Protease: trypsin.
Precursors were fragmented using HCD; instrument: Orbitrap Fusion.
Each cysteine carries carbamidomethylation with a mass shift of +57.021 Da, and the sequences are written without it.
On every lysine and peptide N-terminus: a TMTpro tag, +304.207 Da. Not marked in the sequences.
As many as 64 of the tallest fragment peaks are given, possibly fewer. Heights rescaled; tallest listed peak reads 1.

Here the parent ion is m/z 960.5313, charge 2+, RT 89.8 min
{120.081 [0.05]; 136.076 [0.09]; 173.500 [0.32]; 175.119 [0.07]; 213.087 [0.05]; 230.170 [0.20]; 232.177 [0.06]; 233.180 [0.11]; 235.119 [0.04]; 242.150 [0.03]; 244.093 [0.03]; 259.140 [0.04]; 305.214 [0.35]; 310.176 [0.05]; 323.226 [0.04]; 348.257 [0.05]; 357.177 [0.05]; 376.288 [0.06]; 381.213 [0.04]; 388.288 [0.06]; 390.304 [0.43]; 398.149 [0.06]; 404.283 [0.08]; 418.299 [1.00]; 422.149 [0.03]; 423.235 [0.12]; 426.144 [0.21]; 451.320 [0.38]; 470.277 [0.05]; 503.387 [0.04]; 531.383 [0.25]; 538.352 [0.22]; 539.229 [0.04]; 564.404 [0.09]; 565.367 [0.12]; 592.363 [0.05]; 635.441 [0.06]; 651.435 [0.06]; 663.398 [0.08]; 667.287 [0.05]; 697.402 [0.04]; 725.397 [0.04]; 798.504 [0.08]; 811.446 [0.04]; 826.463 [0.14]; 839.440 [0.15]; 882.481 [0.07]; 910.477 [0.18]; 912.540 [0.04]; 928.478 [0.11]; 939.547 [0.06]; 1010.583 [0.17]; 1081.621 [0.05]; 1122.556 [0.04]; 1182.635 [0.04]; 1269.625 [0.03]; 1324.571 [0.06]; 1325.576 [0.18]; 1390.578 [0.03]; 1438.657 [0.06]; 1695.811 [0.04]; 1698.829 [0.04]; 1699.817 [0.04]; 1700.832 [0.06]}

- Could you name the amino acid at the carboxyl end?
  The residue is lysine (K).

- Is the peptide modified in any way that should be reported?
  No, none to report.

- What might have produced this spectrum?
  IFCNAPDFISK
Estimated probability: 0.99

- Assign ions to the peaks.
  [(418.299, "b1"), (390.304, "a1"), (451.320, "y1"), (305.214, "intact tag"), (538.352, "y2"), (910.477, "b5"), (1010.583, "y6"), (839.440, "b4"), (565.367, "b2"), (798.504, "y4"), (882.481, "a5"), (651.435, "y3"), (120.081, "immonium F"), (1081.621, "y7"), (213.087, "int. PD"), (725.397, "b3"), (697.402, "a3"), (1122.556, "b7"), (811.446, "a4"), (1269.625, "b8"), (422.149, "int. FCN")]

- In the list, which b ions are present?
  b1, b2, b3, b4, b5, b7 and b8.